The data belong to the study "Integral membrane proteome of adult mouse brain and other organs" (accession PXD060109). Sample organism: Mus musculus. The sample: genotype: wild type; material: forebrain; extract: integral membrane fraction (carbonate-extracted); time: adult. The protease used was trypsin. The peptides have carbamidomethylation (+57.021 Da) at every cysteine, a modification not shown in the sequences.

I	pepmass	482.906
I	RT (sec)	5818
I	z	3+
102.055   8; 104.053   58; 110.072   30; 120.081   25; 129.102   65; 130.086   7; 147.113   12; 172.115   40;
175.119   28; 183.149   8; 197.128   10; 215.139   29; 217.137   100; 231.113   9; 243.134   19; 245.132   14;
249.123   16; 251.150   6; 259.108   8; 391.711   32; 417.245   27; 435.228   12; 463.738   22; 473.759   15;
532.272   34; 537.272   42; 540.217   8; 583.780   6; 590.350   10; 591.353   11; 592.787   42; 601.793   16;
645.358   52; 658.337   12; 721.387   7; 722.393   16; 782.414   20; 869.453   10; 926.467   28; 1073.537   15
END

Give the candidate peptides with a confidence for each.
MLEFGSHLDLER (confidence 99%)

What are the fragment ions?
y1 175.119
y3 417.245
y4 532.272
y5 645.358
y6 782.414
y6^2 391.711
y7 869.453
y7^2 435.228
y8 926.467
y8^2 463.738
y9 1073.537
y9^2 537.272
y10^2 601.793
y11^2 658.337
b2 245.132
y10-H2O^2 592.787
a2 217.137
int(LE-CO) 215.139
int(LE) 243.134
int(HL) 251.150
immonium E 102.055
immonium M 104.053
immonium H 110.072
immonium F 120.081